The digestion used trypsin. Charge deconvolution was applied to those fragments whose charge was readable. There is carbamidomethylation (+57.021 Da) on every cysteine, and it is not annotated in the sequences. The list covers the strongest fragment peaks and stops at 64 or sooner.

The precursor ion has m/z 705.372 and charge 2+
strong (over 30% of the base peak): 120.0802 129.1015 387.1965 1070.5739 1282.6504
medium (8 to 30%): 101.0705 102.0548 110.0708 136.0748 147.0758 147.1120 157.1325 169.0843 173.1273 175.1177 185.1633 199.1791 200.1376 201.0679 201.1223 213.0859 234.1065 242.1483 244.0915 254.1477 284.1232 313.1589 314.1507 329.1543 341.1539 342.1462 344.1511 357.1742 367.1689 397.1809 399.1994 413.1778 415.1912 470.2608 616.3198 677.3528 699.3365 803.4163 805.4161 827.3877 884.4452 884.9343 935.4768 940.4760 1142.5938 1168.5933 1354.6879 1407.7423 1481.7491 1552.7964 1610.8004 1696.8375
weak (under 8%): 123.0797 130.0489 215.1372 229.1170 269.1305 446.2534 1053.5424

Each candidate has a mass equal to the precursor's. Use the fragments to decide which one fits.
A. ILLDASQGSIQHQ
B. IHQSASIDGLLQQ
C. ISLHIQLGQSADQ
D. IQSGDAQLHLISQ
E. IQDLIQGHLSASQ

Candidate E: IQDLIQGHLSASQ.

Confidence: 99%
Identified fragments:
| m/z | ion |
|---|---|
| 1168.5933 | y11 |
| 242.1483 | b2 |
| 357.1742 | b3 |
| 827.3877 | y8 |
| 147.0758 | y1 |
| 940.4760 | y9 |
| 110.0708 | Imm-H |
| 699.3365 | y7 |
| 101.0705 | Imm-Q |
| 234.1065 | y2 |
| 470.2608 | b4 |
| 130.0489 | y1-NH3 |